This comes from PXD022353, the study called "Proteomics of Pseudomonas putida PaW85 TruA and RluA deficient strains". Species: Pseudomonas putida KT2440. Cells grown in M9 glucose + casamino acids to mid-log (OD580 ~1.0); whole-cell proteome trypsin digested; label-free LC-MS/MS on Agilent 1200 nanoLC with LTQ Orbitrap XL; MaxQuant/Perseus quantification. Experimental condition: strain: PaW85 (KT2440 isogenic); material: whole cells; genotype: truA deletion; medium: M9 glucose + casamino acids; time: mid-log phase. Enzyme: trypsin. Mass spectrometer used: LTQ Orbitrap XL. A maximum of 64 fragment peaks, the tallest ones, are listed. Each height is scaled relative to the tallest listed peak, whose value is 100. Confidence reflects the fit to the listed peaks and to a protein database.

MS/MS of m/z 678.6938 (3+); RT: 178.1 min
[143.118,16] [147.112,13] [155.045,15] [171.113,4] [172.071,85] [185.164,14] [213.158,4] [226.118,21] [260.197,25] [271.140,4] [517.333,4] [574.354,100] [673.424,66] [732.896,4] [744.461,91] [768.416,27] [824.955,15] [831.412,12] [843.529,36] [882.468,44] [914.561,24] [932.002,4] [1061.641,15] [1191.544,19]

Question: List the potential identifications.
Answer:
- GNVDLAC(+57.02)DKFAVAVGSGILK [99%]

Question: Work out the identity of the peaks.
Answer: internal-AV-CO 143.118 | y1 147.112 | b2-NH3 155.045 | internal-AV 171.113 | b2 172.071 | y2 260.197 | b3 271.140 | y5 517.333 | y6 574.354 | y7 673.424 | y14²⁺ 732.896 | y8 744.461 | y15²⁺ 768.416 | y16²⁺ 824.955 | y9 843.529 | y17²⁺ 882.468 | y10 914.561 | y18²⁺ 932.002 | y11 1061.641 | b11 1191.544

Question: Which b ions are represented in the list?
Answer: b2, b3 and b11.

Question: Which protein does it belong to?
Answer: Transaldolase (tal, Q88KX1), residues 61 to 80.